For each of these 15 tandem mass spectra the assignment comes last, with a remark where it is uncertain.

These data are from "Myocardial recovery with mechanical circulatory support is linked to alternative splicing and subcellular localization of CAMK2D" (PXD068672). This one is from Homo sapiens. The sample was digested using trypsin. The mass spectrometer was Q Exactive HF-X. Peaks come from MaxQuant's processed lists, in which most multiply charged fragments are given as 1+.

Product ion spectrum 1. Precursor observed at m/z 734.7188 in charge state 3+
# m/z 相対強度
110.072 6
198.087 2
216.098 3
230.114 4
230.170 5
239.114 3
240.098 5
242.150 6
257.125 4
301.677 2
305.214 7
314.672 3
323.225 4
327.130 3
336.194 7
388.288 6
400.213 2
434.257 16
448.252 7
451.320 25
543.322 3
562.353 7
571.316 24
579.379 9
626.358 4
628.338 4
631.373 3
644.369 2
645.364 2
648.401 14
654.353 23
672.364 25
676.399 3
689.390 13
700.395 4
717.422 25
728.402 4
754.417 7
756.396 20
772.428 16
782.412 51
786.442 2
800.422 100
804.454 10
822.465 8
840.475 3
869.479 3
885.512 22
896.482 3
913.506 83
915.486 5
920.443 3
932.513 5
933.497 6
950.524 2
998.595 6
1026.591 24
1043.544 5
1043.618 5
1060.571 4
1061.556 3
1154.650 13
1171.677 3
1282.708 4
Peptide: (tmtpro)-EHTQLLQQSSS(ph)QK(tmtpro) (80%); alternatively (tmtpro)-EHTQLLQQSS(ph)SQK(tmtpro) (10%); alternatively (tmtpro)-EHTQLLQQS(ph)SSQK(tmtpro) (5%)
These differ only in where the modification sits.
Fragment annotation (first sequence): 110.072 -> Imm-H, 198.087 -> int QS-H2O, 216.098 -> int QS, 230.114 -> int TQ, 239.114 -> int HT, 242.150 -> int QL, 257.125 -> int QQ, 305.214 -> whole tag, 434.257 -> b1+, 448.252 -> b5-H2O++, 451.320 -> y1+, 543.322 -> a2+, 562.353 -> y2-NH3+, 571.316 -> b2+, 579.379 -> y2+, 644.369 -> a3+, 648.401 -> y3-H3PO4+, 654.353 -> b3-H2O+, 672.364 -> b3+, 772.428 -> a4+, 782.412 -> b4-H2O+, 800.422 -> b4+, 822.465 -> y5-H3PO4+, 885.512 -> a5+, 896.482 -> b5-NH3+, 913.506 -> b5+, 920.443 -> y5+, 950.524 -> y6-H3PO4+, 998.595 -> a6+, 1026.591 -> b6+, 1154.650 -> b7+, 1282.708 -> b8+

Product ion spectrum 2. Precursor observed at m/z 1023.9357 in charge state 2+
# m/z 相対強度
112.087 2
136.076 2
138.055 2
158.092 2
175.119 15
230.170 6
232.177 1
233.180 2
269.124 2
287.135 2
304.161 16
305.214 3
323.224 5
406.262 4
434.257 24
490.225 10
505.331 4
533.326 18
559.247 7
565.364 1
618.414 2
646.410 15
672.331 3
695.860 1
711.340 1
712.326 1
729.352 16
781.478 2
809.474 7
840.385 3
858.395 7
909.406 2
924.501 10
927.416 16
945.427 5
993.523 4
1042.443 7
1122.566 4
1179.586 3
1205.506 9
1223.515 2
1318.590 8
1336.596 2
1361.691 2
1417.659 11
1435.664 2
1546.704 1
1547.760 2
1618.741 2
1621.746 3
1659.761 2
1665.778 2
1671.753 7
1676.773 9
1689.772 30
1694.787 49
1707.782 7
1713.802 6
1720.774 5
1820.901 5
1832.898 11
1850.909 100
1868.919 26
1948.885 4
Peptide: (tmtpro)-EVLYDS(ph)EGLS(ph)GEER (99%)
Mods: a TMTpro tag on the N-terminus, phosphorylation on S6 and phosphorylation on S10 | Formula: C74[13C]7H130N18[15N]2O37P2 | Monoisotopic mass: 2045.8557 Da | Precursor error: +0.6 ppm | Order taken from the database: S6-S10, G11-E12
Fragment annotation: 112.087 -> Imm-R-NH3, 136.076 -> Imm-Y, 158.092 -> y1-NH3+, 175.119 -> y1+, 287.135 -> y2-NH3+, 304.161 -> y2+, 305.214 -> whole tag, 406.262 -> a1+, 434.257 -> b1+, 490.225 -> y4+, 505.331 -> a2+, 533.326 -> b2+, 559.247 -> y5-H3PO4+, 618.414 -> a3+, 646.410 -> b3+, 672.331 -> y6-H3PO4+, 729.352 -> y7-H3PO4+, 781.478 -> a4+, 809.474 -> b4+, 858.395 -> y8-H3PO4+, 924.501 -> b5+, 993.523 -> b6-H3PO4+, 1122.566 -> b7-H3PO4+, 1179.586 -> b8-H3PO4+

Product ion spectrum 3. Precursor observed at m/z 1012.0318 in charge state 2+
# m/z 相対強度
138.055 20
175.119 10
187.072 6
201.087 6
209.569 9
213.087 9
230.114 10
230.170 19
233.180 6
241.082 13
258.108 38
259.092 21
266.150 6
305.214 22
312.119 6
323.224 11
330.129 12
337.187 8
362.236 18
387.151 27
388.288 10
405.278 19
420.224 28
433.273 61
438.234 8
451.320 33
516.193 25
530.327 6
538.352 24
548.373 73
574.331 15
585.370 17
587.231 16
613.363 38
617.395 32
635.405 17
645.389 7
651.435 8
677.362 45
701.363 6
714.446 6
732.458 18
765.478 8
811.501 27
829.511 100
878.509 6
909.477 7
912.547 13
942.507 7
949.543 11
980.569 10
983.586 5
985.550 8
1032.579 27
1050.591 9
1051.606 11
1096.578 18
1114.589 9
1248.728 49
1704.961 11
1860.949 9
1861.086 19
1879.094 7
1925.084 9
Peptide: (tmtpro)-GAPM(ox)PPAAT(ph)PPSPK(tmtpro) (95%)
Mods: a TMTpro tag on the N-terminus, oxidation on M4, phosphorylation on T9 and a TMTpro tag on K14 | Formula: C75[13C]14H146N17[15N]4O27PS | Monoisotopic mass: 2022.0506 Da | Precursor error: -0.8 ppm | Order taken from the database: P5-A7, A8-T9
Fragment annotation: 266.150 -> int PPA, 305.214 -> whole tag, 337.187 -> int PPAA, 362.236 -> b1+, 405.278 -> a2+, 433.273 -> b2+, 451.320 -> y1+, 530.327 -> b3+, 548.373 -> y2+, 613.363 -> b4-CH4SO+, 617.395 -> y3-H2O+, 635.405 -> y3+, 677.362 -> b4+, 714.446 -> y4-H2O+, 732.458 -> y4+, 811.501 -> y5-H2O+, 829.511 -> y5+, 878.509 -> b7-CH4SO+, 912.547 -> y6-H3PO4+, 942.507 -> b7+, 949.543 -> b8-CH4SO+, 983.586 -> y7-H3PO4+, 1096.578 -> b9-H3PO4+, 1248.728 -> y10-H3PO4+

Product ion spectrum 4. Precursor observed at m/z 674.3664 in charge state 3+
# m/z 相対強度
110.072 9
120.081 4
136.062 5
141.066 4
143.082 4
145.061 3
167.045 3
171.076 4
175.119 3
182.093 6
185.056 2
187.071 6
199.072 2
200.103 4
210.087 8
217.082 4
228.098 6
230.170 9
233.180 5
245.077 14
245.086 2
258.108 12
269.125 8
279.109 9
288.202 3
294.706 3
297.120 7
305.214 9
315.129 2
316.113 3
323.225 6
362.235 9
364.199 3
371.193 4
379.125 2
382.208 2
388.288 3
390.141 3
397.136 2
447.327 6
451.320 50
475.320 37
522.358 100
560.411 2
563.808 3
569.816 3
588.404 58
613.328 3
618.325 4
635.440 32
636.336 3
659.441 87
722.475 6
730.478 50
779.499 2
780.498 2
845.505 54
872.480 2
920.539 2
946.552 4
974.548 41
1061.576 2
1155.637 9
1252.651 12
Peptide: (tmtpro)-GILAADEST(ph)GSIAK(tmtpro) (90%); alternatively (tmtpro)-GILAADES(ph)TGSIAK(tmtpro) (5%)
These differ only in where the modification sits.
Mods: a TMTpro tag on the N-terminus, phosphorylation on T9 and a TMTpro tag on K14 | Formula: C72[13C]14H148N17[15N]4O31P | Monoisotopic mass: 2020.0739 Da | Precursor error: +1.7 ppm | Order taken from the database: none
Fragment annotation (first sequence): 143.082 -> int AA, 145.061 -> int GS, 187.071 -> int AD, 199.072 -> int ES-H2O, 217.082 -> int ES, 245.077 -> int DE, 258.108 -> int AAD, 305.214 -> whole tag, 316.113 -> int ADE, 362.235 -> b1+, 371.193 -> int LAAD, 447.327 -> a2+, 451.320 -> y1+, 475.320 -> b2+, 522.358 -> y2+, 560.411 -> a3+, 588.404 -> b3+, 635.440 -> y3+, 659.441 -> b4+, 722.475 -> y4+, 730.478 -> b5+, 779.499 -> y5+, 780.498 -> y5+ iso1, 845.505 -> b6+, 946.552 -> a7+, 974.548 -> b7+, 1061.576 -> b8+

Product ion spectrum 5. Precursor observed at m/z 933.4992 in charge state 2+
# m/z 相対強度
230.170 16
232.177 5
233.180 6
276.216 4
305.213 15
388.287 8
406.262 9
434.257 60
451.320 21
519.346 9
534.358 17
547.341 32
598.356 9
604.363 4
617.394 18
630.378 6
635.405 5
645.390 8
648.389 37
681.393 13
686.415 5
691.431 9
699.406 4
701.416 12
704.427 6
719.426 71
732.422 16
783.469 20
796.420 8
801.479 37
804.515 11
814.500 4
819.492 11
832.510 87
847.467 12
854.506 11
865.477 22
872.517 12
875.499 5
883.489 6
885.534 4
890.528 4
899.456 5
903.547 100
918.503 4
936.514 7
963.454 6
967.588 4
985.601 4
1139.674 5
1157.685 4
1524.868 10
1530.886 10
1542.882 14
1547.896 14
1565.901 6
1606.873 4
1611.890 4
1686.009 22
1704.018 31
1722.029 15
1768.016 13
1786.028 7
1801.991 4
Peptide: (tmtpro)-EITALAPS(ph)TM(ox)K(tmtpro) (85%); alternatively (tmtpro)-EITALAPST(ph)M(ox)K(tmtpro) (10%)
These differ only in where the modification sits.
Mods: a TMTpro tag on the N-terminus, phosphorylation on S8, oxidation on M10 and a TMTpro tag on K11 | Formula: C66[13C]14H139N14[15N]4O27PS | Monoisotopic mass: 1864.9866 Da | Precursor error: -1.5 ppm | Order taken from the database: P7-S8
Fragment annotation (first sequence): 305.213 -> whole tag, 406.262 -> a1+, 434.257 -> b1+, 451.320 -> y1+, 519.346 -> a2+, 534.358 -> y2-CH4SO+, 547.341 -> b2+, 598.356 -> y2+, 630.378 -> b3-H2O+, 635.405 -> y3-CH4SO+, 648.389 -> b3+, 681.393 -> y3-H2O+, 691.431 -> a4+, 699.406 -> y3+, 701.416 -> b4-H2O+, 719.426 -> b4+, 804.515 -> a5+, 814.500 -> b5-H2O+, 832.510 -> b5+, 865.477 -> y5-H3PO4+, 885.534 -> b6-H2O+, 899.456 -> y5-CH4SO+, 903.547 -> b6+, 936.514 -> y6-H3PO4+, 963.454 -> y5+

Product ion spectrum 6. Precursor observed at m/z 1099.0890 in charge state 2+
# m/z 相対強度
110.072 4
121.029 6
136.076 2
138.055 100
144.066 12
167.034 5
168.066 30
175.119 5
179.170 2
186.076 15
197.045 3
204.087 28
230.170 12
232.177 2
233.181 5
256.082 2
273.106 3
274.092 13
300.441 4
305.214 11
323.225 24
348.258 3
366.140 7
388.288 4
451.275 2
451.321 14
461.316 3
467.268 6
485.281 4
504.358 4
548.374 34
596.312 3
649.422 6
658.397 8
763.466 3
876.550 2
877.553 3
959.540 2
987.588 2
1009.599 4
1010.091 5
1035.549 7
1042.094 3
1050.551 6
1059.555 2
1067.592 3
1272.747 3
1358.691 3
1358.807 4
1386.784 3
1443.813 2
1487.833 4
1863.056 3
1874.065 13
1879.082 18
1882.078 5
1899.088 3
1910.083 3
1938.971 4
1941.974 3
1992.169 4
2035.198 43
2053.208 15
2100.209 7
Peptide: (tmtpro)-RQS(ph)M(ox)AFSILNTPK(tmtpro) (60%); alternatively (tmtpro)-RQSM(ox)AFS(ph)ILNTPK(tmtpro) (30%)
These differ only in where the modification sits.
Fragment annotation (first sequence): 305.214 -> whole tag, 451.321 -> y1+, 461.316 -> b1+, 548.374 -> y2+, 649.422 -> y3+, 658.397 -> b3-H3PO4+, 763.466 -> y4+, 876.550 -> y5+

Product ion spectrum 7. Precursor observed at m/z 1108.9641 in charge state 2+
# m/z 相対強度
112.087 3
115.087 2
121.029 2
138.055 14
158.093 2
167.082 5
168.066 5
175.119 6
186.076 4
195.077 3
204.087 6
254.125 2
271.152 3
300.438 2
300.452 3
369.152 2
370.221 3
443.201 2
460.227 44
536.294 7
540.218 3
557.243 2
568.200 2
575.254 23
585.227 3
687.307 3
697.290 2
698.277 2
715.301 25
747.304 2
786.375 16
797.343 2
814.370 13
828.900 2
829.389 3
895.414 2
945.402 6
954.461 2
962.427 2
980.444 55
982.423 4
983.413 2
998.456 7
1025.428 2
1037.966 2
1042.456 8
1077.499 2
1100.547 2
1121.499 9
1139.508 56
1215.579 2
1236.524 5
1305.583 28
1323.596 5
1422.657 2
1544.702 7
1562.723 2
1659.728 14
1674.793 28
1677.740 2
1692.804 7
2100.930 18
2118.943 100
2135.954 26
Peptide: (ac)-ASEDNRVPS(ph)PPPTGDDGGGGGR (99%)
Mods: acetylation on the N-terminus and phosphorylation on S9 | Formula: C85H134N29O39P | Monoisotopic mass: 2215.9131 Da | Precursor error: +0.2 ppm | Order taken from the database: A1-R6, P8-S9, P12-T13, G14-D15
Fragment annotation: 112.087 -> Imm-R-NH3, 158.093 -> y1-NH3+, 175.119 -> y1+, 271.152 -> y3-H2O+, 370.221 -> int NRV, 443.201 -> y6-NH3+, 460.227 -> y6+, 557.243 -> y7-H2O+, 575.254 -> y7+, 687.307 -> a6+, 697.290 -> b6-H2O+, 698.277 -> b6-NH3+, 715.301 -> b6+, 747.304 -> y9+, 786.375 -> a7+, 797.343 -> b7-NH3+, 814.370 -> b7+, 895.414 -> y19-H3PO4++, 945.402 -> y11+, 980.444 -> b9-H3PO4+, 1025.428 -> y12-NH3+, 1042.456 -> y12+, 1077.499 -> b10-H3PO4+, 1121.499 -> y13-H2O+, 1139.508 -> y13+, 1305.583 -> y15-H3PO4+, 1544.702 -> b15-H3PO4+, 1659.728 -> b16-H3PO4+, 1674.793 -> y18-H3PO4+

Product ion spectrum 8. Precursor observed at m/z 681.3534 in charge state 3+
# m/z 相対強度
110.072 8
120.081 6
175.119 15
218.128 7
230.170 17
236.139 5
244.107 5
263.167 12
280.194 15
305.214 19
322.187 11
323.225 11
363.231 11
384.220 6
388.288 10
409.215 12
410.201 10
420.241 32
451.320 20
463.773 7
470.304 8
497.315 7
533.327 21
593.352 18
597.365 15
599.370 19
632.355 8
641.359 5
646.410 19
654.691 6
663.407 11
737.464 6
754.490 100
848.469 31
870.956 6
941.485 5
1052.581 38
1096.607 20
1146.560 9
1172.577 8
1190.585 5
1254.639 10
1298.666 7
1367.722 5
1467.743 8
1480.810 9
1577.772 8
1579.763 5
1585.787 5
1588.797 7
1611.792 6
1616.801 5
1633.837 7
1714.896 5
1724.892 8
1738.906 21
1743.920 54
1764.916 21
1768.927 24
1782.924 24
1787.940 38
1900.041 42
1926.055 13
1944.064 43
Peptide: (tmtpro)-DIISDTS(ph)GDFRK(tmtpro) (70%); alternatively (tmtpro)-DIISDT(ph)SGDFRK(tmtpro) (30%)
These differ only in where the modification sits.
Fragment annotation (first sequence): 120.081 -> Imm-F, 305.214 -> whole tag, 420.241 -> b1+, 451.320 -> y1+, 463.773 -> y5++, 533.327 -> b2+, 646.410 -> b3+, 737.464 -> y3-NH3+, 754.490 -> y3+, 848.469 -> b5+, 1096.607 -> y7-H3PO4+, 1190.585 -> b9-H3PO4+, 1298.666 -> y9-H3PO4+

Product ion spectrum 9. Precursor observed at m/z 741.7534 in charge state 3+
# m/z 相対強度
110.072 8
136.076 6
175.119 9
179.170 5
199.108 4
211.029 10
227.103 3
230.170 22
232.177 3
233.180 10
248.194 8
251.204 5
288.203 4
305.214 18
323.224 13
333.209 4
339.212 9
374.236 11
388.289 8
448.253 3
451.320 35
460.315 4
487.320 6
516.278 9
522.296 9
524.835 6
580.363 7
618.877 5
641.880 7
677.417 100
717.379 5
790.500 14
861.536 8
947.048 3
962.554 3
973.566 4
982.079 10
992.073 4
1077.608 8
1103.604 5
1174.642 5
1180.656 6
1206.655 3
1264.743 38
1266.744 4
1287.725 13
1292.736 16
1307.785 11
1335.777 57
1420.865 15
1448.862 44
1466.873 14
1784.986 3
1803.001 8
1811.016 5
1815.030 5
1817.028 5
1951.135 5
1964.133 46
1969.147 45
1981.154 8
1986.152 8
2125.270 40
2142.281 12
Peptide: (tmtpro)-S(ph)LK(tmtpro)ESEALPEK(tmtpro) (99%)
Mods: a TMTpro tag on the N-terminus, phosphorylation on S1, a TMTpro tag on K3 and a TMTpro tag on K11 | Formula: C77[13C]21H167N16[15N]6O32P | Monoisotopic mass: 2222.2381 Da | Precursor error: +0.1 ppm | Order taken from the database: S1-K3, S5-E6
Fragment annotation: 199.108 -> int PE-CO, 227.103 -> int PE, 305.214 -> whole tag, 339.212 -> y3++, 451.320 -> y1+, 460.315 -> b3-H3PO4++, 487.320 -> b2-H3PO4+, 524.835 -> b4-H3PO4++, 580.363 -> y2+, 677.417 -> y3+, 717.379 -> b7++, 790.500 -> y4+, 861.536 -> y5+, 1077.608 -> y7+, 1206.655 -> y8+, 1264.743 -> b6-H3PO4+, 1335.777 -> b7-H3PO4+, 1448.862 -> b8-H3PO4+

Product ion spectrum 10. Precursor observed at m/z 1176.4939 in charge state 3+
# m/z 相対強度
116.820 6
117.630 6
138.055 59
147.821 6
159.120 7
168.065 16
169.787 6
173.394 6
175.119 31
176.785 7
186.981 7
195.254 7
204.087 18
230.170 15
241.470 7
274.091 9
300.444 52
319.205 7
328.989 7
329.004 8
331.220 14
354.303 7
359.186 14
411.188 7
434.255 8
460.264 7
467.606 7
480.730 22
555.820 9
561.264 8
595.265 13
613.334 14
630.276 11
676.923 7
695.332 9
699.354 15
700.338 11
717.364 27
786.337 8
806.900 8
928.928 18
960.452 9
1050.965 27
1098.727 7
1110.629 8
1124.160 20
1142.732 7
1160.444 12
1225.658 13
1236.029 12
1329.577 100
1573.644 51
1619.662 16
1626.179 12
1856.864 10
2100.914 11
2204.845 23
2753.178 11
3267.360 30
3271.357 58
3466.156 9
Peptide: (tmtpro)-EK(tmtpro)EDDEEEEDEDAS(ph)GGDQDQEERR (99%)
Mods: a TMTpro tag on the N-terminus, a TMTpro tag on K2 and phosphorylation on S14 | Formula: C123[13C]14H214N35[15N]4O67P | Monoisotopic mass: 3526.4626 Da | Precursor error: -0.8 ppm | Order taken from the database: K2-D4, E9-D10, E11-D12, A13-S14, G15-D17, Q18-D19, Q20-E21
Fragment annotation: 175.119 -> y1+, 331.220 -> y2+, 359.186 -> y5++, 434.255 -> b1+, 460.264 -> y3+, 480.730 -> y7++, 555.820 -> b4++, 595.265 -> y10++, 613.334 -> b5++, 699.354 -> y5-H2O+, 700.338 -> y5-NH3+, 717.364 -> y5+, 806.900 -> b8++, 928.928 -> b10++, 960.452 -> y7+, 1050.965 -> b12++, 1110.629 -> b4+, 1160.444 -> y20-H3PO4++, 1225.658 -> b5+, 1329.577 -> y12-H3PO4+, 1573.644 -> y14-H3PO4+, 1856.864 -> b10+, 2100.914 -> b12+, 2204.845 -> y19-H3PO4+

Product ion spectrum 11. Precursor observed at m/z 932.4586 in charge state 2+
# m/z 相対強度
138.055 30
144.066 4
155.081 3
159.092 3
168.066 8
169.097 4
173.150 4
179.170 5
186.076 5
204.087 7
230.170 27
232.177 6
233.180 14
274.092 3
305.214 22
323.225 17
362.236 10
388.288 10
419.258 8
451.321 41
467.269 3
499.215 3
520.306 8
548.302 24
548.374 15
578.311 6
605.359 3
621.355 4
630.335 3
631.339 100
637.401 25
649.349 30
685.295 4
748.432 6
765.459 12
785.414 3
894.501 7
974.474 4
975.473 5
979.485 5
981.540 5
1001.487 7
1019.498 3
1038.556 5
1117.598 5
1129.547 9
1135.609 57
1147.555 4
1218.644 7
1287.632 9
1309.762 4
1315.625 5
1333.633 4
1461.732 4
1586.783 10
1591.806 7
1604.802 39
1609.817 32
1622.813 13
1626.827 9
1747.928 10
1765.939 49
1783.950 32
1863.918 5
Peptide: (tmtpro)-GGET(ph)PGSEQWK(tmtpro) (99%)
Mods: a TMTpro tag on the N-terminus, phosphorylation on T4 and a TMTpro tag on K11 | Formula: C66[13C]14H125N16[15N]4O28P | Monoisotopic mass: 1862.9061 Da | Precursor error: -1.8 ppm | Order taken from the database: none
Fragment annotation: 155.081 -> int PG, 159.092 -> Imm-W, 305.214 -> whole tag, 362.236 -> b1+, 419.258 -> b2+, 451.321 -> y1+, 499.215 -> int PGSEQ, 520.306 -> a3+, 548.302 -> b3+, 631.339 -> b4-H3PO4+, 637.401 -> y2+, 685.295 -> int PGSEQW, 748.432 -> y3-NH3+, 765.459 -> y3+, 785.414 -> b6-H3PO4+, 894.501 -> y4+, 981.540 -> y5+, 1001.487 -> b8-H3PO4+, 1038.556 -> y6+, 1117.598 -> y7-H2O+, 1129.547 -> b9-H3PO4+, 1135.609 -> y7+, 1218.644 -> y8-H3PO4+, 1315.625 -> b10-H3PO4+, 1863.918 -> parent+

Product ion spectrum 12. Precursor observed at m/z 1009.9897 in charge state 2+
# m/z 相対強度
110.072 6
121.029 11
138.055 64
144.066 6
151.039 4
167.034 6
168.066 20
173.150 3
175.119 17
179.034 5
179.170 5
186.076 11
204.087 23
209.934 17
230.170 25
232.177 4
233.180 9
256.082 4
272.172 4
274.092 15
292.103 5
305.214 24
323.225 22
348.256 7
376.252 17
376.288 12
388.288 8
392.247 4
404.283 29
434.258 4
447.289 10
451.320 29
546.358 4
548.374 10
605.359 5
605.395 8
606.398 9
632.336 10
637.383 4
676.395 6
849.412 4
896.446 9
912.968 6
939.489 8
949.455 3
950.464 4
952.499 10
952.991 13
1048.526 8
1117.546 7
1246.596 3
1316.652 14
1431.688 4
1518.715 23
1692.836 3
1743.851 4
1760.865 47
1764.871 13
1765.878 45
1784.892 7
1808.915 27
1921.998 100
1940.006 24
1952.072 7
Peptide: (tmtpro)-VSNAQS(ph)VTSERETNI (90%)
Mods: a TMTpro tag on the N-terminus and phosphorylation on S6 | Formula: C73[13C]7H137N22[15N]2O34P | Monoisotopic mass: 2017.9642 Da | Precursor error: +0.3 ppm | Order taken from the database: S2-N3, Q5-S6, T8-E10, R11-I15
Fragment annotation: 305.214 -> whole tag, 376.288 -> a1+, 404.283 -> b1+, 605.359 -> b3+, 632.336 -> y5+, 676.395 -> b4+, 949.455 -> y8+, 950.464 -> y8+ iso1, 1048.526 -> y9+, 1117.546 -> y10-H3PO4+, 1316.652 -> y12-H3PO4+

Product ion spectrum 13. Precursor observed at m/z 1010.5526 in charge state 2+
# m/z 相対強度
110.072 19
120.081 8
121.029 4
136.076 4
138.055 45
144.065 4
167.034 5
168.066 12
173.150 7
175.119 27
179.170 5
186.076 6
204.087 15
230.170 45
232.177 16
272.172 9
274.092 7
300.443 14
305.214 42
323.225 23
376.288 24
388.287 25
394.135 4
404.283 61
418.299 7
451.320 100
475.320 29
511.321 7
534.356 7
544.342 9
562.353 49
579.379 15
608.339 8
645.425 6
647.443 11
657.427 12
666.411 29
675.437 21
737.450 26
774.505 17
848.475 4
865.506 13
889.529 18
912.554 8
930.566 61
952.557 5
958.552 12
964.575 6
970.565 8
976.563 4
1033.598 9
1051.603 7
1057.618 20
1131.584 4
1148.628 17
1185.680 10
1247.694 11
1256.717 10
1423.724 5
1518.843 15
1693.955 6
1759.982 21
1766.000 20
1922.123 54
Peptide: (tmtpro)-VASIVDS(ph)VQASQK(tmtpro) (99%)
Mods: a TMTpro tag on the N-terminus, phosphorylation on S7 and a TMTpro tag on K13 | Formula: C72[13C]14H149N18[15N]4O30P | Monoisotopic mass: 2019.0899 Da | Precursor error: +0.4 ppm | Order taken from the database: none
Fragment annotation: 305.214 -> whole tag, 376.288 -> a1+, 404.283 -> b1+, 451.320 -> y1+, 475.320 -> b2+, 534.356 -> a3+, 544.342 -> b3-H2O+, 562.353 -> b3+, 579.379 -> y2+, 647.443 -> a4+, 657.427 -> b4-H2O+, 666.411 -> y3+, 675.437 -> b4+, 737.450 -> y4+, 774.505 -> b5+, 848.475 -> y5-NH3+, 865.506 -> y5+, 889.529 -> b6+, 958.552 -> b7-H3PO4+, 964.575 -> y6+, 1033.598 -> y7-H3PO4+, 1057.618 -> b8-H3PO4+, 1131.584 -> y7+, 1148.628 -> y8-H3PO4+, 1185.680 -> b9-H3PO4+, 1247.694 -> y9-H3PO4+, 1256.717 -> b10-H3PO4+, 1423.724 -> b11-H2O+, 1518.843 -> y12-H3PO4+

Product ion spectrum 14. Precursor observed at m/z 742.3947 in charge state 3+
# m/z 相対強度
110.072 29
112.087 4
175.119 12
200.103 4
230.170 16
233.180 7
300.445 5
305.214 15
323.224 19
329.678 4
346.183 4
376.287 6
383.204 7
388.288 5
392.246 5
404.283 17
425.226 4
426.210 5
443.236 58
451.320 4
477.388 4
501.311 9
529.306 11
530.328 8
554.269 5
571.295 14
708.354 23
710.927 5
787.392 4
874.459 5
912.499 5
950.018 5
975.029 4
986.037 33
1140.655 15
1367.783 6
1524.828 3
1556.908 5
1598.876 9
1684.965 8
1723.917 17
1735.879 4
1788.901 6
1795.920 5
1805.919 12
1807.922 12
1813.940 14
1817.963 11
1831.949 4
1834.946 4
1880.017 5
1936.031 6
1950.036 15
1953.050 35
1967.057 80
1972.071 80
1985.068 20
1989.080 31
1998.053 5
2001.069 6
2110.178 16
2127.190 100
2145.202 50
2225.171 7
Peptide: (tmtpro)-VGS(ph)TENIK(tmtpro)HQPGGGR (90%); alternatively (tmtpro)-VGST(ph)ENIK(tmtpro)HQPGGGR (10%)
These differ only in where the modification sits.
Mods: a TMTpro tag on the N-terminus, phosphorylation on S3 and a TMTpro tag on K8 | Formula: C79[13C]14H156N25[15N]4O31P | Monoisotopic mass: 2224.1611 Da | Precursor error: +0.5 ppm | Order taken from the database: G2-E5, N6-I7
Fragment annotation (first sequence): 110.072 -> Imm-H, 112.087 -> Imm-R-NH3, 175.119 -> y1+, 305.214 -> whole tag, 346.183 -> y4+, 376.287 -> a1+, 404.283 -> b1+, 426.210 -> y5-NH3+, 443.236 -> y5+, 530.328 -> b3-H3PO4+, 554.269 -> y6-NH3+, 571.295 -> y6+, 708.354 -> y7+, 874.459 -> b6-H3PO4+, 1140.655 -> y8+, 1367.783 -> y10+, 1556.908 -> b9-H3PO4+, 1684.965 -> b10-H3PO4+, 1723.917 -> y14-H3PO4+, 2225.171 -> parent+

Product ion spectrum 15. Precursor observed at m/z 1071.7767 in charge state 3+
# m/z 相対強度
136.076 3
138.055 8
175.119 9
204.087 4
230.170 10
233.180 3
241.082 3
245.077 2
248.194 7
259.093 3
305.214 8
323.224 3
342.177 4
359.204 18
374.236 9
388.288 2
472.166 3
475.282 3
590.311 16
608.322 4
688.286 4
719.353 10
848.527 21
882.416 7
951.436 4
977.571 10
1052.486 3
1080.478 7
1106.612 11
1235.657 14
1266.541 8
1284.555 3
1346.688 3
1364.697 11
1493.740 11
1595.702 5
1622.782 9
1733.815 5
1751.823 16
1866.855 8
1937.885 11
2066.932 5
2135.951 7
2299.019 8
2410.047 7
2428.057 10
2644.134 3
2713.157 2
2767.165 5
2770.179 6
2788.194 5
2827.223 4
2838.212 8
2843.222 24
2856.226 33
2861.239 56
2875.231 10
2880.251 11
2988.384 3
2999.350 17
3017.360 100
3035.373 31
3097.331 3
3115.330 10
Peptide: (tmtpro)-S(ph)TDEYS(ph)EADEEEEEEEGK(tmtpro)PSR (95%)
Mods: a TMTpro tag on the N-terminus, phosphorylation on S1, phosphorylation on S6 and a TMTpro tag on K18 | Formula: C113[13C]14H197N27[15N]4O61P2 | Monoisotopic mass: 3212.3093 Da | Precursor error: -0.3 ppm | Order taken from the database: S1-D3, E4-S6, G17-K18, P19-S20
Fragment annotation: 136.076 -> Imm-Y, 175.119 -> y1+, 305.214 -> whole tag, 342.177 -> y3-NH3+, 359.204 -> y3+, 475.282 -> b2-H3PO4+, 590.311 -> b3-H3PO4+, 688.286 -> b3+, 719.353 -> b4-H3PO4+, 848.527 -> y5+, 882.416 -> b5-H3PO4+, 977.571 -> y6+, 1106.612 -> y7+, 1235.657 -> y8+, 1346.688 -> y9-H2O+, 1364.697 -> y9+, 1493.740 -> y10+, 1622.782 -> y11+, 1733.815 -> y12-H2O+, 1751.823 -> y12+, 1866.855 -> y13+, 1937.885 -> y14+, 2066.932 -> y15+, 2135.951 -> y16-H3PO4+, 2299.019 -> y17-H3PO4+, 2428.057 -> y18-H3PO4+, 2644.134 -> y20-H3PO4+